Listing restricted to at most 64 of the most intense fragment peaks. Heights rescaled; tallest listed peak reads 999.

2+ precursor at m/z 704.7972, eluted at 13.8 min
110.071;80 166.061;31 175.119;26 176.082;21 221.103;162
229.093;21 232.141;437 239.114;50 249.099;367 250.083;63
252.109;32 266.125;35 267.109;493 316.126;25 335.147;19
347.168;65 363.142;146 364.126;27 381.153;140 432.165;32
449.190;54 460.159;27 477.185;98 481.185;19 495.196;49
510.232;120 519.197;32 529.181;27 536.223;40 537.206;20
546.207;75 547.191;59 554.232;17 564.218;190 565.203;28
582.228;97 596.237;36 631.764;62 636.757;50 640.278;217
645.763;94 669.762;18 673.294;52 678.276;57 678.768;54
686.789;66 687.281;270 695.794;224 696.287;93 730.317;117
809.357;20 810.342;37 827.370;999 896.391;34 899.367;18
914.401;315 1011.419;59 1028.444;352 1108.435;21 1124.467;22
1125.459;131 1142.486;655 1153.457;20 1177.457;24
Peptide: EHNNSPGYYDGR, almost certain
Theoretical neutral mass: 1407.5804 Da | Precursor error: -0.4 ppm | Share of listed intensity explained: 82% | Backbone bonds with an ion: 11 of 11 | Protein: Ribulose bisphosphate carboxylase small subunit, chloroplastic (RBCS, A0A9D5BGR9) | Position in protein: 111-122 | Order not shown by the fragments: none
Ions assigned:
110.071;80(imm. H) 166.061;31(n/a) 175.119;26(y1+) 176.082;21(n/a) 221.103;162(n/a)
229.093;21(int(NN)) 232.141;437(y2+) 239.114;50(a2+) 249.099;367(b2-H2O+) 250.083;63(n/a)
252.109;32(int(HN)) 266.125;35(n/a) 267.109;493(b2+) 316.126;25(int(NNS)) 335.147;19(n/a)
347.168;65(y3+) 363.142;146(b3-H2O+) 364.126;27(b3-NH3+) 381.153;140(b3+) 432.165;32(n/a)
449.190;54(y8-NH3++) 460.159;27(n/a) 477.185;98(b4-H2O+) 481.185;19(n/a) 495.196;49(b4+)
510.232;120(y4+) 519.197;32(n/a) 529.181;27(n/a) 536.223;40(n/a) 537.206;20(n/a)
546.207;75(n/a) 547.191;59(n/a) 554.232;17(a5+) 564.218;190(b5-H2O+) 565.203;28(b5-NH3+)
582.228;97(b5+) 596.237;36(int(PGYYD)) 631.764;62(y11-NH3++) 636.757;50(n/a) 640.278;217(y11++)
645.763;94(n/a) 669.762;18(n/a) 673.294;52(y5+) 678.276;57(n/a) 678.768;54(n/a)
686.789;66(n/a) 687.281;270(n/a) 695.794;224(prec-H2O++) 696.287;93(prec-NH3++) 730.317;117(y6+)
809.357;20(y7-H2O+) 810.342;37(y7-NH3+) 827.370;999(y7+) 896.391;34(y8-H2O+) 899.367;18(b8+)
914.401;315(y8+) 1011.419;59(y9-NH3+) 1028.444;352(y9+) 1108.435;21(n/a) 1124.467;22(n/a)
1125.459;131(y10-NH3+) 1142.486;655(y10+) 1153.457;20(n/a) 1177.457;24(b10+)

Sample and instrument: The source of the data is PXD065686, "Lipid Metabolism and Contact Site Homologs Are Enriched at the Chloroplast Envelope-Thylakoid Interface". The sample was taken from Lathyrus oleraceus. Conditions of this sample: material: chloroplast membrane fraction; extract: sucrose gradient membrane fraction, in-gel tryptic digest. The digesting enzyme was trypsin. The mass spectrometer used for acquisition was Orbitrap Eclipse.